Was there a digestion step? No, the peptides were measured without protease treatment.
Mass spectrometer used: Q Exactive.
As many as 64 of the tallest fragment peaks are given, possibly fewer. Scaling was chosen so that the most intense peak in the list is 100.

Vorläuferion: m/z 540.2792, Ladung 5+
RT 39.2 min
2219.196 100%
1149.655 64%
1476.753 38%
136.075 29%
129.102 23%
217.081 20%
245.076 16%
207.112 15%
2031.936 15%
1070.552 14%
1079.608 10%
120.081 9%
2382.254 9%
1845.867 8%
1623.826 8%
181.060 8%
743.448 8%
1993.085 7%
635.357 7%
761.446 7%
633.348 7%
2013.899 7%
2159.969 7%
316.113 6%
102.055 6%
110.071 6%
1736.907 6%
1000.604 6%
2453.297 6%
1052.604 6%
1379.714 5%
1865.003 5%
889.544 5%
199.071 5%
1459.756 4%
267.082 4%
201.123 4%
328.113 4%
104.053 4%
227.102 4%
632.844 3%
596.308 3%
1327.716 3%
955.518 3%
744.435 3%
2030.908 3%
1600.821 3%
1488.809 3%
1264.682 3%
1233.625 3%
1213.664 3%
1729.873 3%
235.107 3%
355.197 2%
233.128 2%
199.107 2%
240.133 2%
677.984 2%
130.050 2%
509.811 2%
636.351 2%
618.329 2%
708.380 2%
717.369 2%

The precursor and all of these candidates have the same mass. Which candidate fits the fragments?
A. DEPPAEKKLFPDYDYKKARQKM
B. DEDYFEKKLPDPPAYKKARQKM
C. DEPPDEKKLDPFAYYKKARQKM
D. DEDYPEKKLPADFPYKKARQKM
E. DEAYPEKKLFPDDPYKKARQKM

E.

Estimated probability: 0.99
Peak identities:
m/z 2219.196: y18
m/z 1149.655: y9
m/z 1476.753: y12
m/z 136.075: Y immonium
m/z 217.081: a2
m/z 245.076: b2
m/z 207.112: int AY-28
m/z 120.081: F immonium
m/z 2382.254: y19
m/z 1623.826: y13
m/z 743.448: int PEKKLF
m/z 1993.085: y16
m/z 761.446: y6
m/z 633.348: y5
m/z 316.113: b3
m/z 102.055: E immonium
m/z 1736.907: y14
m/z 2453.297: y20
m/z 1052.604: y8
m/z 1379.714: y11
m/z 1865.003: y15
m/z 889.544: y7
m/z 328.113: int PDD
m/z 104.053: M immonium
m/z 227.102: int PE
m/z 632.844: y10(2+)
m/z 1264.682: y10
m/z 235.107: int AY
m/z 355.197: int PEK
m/z 199.107: int PE-28